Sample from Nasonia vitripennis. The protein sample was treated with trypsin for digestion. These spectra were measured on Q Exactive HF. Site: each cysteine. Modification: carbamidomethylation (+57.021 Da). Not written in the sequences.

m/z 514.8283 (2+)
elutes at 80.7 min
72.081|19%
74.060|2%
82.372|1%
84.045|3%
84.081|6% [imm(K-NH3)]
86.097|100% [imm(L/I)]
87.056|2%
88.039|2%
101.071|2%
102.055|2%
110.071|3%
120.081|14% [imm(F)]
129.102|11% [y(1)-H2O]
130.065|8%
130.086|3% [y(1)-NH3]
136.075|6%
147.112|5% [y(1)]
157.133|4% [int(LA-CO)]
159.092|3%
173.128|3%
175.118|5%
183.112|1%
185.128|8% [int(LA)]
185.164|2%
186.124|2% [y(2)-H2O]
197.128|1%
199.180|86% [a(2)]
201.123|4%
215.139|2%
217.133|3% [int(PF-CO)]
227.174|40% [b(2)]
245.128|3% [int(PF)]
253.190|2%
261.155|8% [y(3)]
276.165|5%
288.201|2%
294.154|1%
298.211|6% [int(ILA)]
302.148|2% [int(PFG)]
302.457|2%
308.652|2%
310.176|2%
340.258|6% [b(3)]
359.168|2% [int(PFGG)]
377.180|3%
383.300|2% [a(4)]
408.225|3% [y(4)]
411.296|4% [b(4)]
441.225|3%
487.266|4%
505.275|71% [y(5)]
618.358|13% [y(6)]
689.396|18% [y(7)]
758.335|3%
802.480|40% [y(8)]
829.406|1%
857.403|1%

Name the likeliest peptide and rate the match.
LILAIPFGGK (near certain)

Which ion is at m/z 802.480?
m/z 802.480 represents y(8), namely the last 8 residues (LAIPFGGK), charge 1+.

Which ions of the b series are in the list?
b2, b3 and b4.

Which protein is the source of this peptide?
GH18 domain-containing protein (100117036, A0A7M7G3R0), residues 288 to 297.